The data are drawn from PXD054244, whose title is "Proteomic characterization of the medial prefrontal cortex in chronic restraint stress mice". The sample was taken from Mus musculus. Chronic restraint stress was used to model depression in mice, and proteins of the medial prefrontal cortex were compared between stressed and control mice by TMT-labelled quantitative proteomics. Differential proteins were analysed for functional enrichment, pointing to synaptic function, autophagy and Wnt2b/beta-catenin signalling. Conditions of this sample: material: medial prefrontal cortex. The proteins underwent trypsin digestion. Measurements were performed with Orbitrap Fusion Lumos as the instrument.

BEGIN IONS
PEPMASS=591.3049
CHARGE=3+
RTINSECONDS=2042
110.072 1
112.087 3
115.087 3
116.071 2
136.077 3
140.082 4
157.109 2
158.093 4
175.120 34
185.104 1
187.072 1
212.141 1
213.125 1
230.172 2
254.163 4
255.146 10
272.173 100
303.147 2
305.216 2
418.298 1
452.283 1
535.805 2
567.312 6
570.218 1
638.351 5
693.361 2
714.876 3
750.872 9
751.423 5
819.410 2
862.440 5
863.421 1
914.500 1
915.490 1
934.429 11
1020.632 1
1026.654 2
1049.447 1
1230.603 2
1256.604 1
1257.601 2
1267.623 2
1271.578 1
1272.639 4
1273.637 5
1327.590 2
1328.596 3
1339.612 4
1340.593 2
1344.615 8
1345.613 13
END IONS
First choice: [+304.2071]-FDAIYRGEEDPR (99%)
Modified residues: a TMTpro tag on the N-terminus | Monoisotopic mass: 1770.8862 Da | Explained intensity: 65% | Bonds covered: 8 of 11 | Taxon: Mus musculus | Measured neutral mass: 1770.893 Da | Residues the ladder does not order: I4-Y5, G7-E9
Peak annotations: 175.120 y1, 272.173 y2, 452.283 b1, 567.312 b2, 638.351 b3, 914.500 b5, 535.805 b6 2+, 693.361 b9 2+, 750.872 b10 2+, 157.109 y1-H2O, 158.093 y1-NH3, 254.163 y2-H2O, 255.146 y2-NH3, 187.072 int DA, 112.087 imm. R-NH3, 136.077 imm. Y, 305.216 intact tag